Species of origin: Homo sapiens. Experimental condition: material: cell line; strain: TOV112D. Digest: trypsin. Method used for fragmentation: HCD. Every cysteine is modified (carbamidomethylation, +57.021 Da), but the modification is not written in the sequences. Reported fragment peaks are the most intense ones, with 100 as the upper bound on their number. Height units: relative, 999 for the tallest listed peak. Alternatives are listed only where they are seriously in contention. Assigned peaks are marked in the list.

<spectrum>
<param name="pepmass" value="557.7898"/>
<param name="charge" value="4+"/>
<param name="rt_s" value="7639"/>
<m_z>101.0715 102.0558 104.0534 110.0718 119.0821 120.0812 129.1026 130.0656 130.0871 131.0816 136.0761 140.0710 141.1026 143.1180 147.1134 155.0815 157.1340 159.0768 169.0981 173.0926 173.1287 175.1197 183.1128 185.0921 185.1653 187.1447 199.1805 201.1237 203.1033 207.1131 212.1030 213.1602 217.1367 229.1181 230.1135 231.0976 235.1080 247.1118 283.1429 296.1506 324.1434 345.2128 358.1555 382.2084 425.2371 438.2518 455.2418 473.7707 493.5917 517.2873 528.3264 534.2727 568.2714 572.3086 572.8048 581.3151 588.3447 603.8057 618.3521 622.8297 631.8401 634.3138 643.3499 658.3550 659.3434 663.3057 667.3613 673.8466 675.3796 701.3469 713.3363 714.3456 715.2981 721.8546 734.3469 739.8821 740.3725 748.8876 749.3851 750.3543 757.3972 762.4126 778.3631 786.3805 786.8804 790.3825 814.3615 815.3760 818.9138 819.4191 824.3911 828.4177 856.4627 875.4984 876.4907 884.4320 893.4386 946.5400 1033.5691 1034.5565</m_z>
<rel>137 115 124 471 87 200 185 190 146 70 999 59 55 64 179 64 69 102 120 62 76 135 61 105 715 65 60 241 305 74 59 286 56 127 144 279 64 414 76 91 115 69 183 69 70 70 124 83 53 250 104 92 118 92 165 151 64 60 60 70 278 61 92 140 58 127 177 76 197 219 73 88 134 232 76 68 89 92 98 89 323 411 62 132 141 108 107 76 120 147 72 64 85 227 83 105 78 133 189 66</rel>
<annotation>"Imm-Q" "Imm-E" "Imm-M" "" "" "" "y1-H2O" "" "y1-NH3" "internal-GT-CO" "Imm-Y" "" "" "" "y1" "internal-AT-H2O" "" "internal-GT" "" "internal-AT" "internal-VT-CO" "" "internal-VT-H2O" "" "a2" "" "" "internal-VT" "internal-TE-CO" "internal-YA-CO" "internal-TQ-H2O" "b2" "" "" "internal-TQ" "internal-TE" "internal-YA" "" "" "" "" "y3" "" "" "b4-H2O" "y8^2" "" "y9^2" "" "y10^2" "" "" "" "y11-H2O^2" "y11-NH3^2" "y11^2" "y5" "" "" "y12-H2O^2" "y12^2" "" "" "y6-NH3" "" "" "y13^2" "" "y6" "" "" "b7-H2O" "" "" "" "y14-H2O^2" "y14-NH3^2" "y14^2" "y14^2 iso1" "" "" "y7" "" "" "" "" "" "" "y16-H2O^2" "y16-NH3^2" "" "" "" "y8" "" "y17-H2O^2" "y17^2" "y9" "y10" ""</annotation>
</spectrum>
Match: LVTEMGTYATQSALSSSRPTK (confidence 0.99)
Mods: none
Theoretical neutral mass: 2227.1154 Da
Explained intensity: 58%
Stretches of unproven order: L1-V2, T3-E4, M5-T7, S17-R18, P19-T20